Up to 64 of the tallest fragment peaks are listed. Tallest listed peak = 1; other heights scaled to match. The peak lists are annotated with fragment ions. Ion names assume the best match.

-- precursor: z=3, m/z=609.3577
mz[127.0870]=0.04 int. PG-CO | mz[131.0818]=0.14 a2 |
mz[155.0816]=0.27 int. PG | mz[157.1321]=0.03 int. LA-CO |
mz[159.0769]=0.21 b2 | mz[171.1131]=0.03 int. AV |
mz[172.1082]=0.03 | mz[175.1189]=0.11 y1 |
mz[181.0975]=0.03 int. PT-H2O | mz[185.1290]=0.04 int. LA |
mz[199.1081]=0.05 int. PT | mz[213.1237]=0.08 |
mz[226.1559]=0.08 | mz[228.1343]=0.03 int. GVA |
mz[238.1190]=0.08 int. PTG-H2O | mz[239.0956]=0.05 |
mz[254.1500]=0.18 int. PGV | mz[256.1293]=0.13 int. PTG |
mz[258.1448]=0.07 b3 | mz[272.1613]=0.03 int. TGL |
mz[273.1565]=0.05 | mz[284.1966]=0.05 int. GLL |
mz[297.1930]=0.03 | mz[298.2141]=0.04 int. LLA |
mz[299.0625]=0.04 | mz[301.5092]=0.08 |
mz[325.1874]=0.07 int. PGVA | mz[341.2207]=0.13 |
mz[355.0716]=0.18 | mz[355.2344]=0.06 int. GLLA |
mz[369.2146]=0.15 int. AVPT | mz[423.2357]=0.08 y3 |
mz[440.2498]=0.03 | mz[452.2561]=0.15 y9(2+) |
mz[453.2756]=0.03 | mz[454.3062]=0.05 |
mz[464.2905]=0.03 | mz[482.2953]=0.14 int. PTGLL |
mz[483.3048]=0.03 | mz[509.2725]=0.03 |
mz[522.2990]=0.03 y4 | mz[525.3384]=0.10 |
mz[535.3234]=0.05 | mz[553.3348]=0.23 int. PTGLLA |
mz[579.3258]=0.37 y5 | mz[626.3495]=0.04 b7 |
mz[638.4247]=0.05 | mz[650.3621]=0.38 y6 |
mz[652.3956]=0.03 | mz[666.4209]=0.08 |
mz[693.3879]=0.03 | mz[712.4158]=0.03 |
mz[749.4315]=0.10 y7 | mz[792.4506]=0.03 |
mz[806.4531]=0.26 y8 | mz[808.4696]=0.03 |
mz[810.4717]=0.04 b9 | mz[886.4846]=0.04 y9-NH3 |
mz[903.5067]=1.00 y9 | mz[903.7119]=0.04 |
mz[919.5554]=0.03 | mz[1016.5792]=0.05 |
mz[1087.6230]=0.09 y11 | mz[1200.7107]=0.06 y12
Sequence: SAVPTGLLALPGVAGVFTR, probability 99%
Mass error: +2.8 ppm | Intensity explained: 77% | Cleavages seen: 13 of 18 | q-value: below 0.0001 | Observed mass: 1825.051 Da | Order not fixed by the main ion series: S1-A2, P4-L7, F17-T18

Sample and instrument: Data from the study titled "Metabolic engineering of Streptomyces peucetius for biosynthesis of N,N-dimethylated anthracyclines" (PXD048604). The origin of the sample is Streptomyces peucetius subsp. caesius. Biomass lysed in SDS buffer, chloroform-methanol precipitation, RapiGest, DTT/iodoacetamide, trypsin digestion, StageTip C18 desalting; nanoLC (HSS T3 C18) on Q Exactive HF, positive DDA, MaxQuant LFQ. Cleavage enzyme: trypsin. Spectra were recorded on Q Exactive HF using HCD fragmentation.